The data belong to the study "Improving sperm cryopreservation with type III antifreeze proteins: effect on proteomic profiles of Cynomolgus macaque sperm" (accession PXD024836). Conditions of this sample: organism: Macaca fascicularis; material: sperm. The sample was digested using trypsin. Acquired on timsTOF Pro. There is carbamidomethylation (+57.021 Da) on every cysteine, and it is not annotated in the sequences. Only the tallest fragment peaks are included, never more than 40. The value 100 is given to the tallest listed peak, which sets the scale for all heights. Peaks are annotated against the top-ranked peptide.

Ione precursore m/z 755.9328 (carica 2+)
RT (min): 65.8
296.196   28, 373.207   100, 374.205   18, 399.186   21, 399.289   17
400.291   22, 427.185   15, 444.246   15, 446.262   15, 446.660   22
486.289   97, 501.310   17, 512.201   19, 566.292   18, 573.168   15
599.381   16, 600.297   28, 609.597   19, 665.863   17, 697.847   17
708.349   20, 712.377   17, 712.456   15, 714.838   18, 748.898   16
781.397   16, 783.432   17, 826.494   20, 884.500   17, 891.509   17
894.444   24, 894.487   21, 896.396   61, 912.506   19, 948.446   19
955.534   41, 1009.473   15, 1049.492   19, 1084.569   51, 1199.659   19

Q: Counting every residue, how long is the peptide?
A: Peptide length = 13 residues.

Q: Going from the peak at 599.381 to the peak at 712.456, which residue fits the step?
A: The step is 113.075; leucine or isoleucine (L/I) has residue mass 113.084 and matches it.

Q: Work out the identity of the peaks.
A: {"373.207": "y_3", "486.289": "y_4", "599.381": "y_5", "712.456": "y_6", "826.494": "y_7", "955.534": "y_8", "1084.569": "y_9", "912.506": "b_8", "296.196": "b_3-H2O", "781.397": "b_7-H2O", "894.487": "b_8-H2O", "884.500": "a_8"}

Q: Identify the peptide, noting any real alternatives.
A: {"ISLLEENLLLPEK": "99%"}

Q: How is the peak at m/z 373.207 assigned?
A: mz=373.207; ion=y_3; description=the last 3 residues (PEK), charge 1+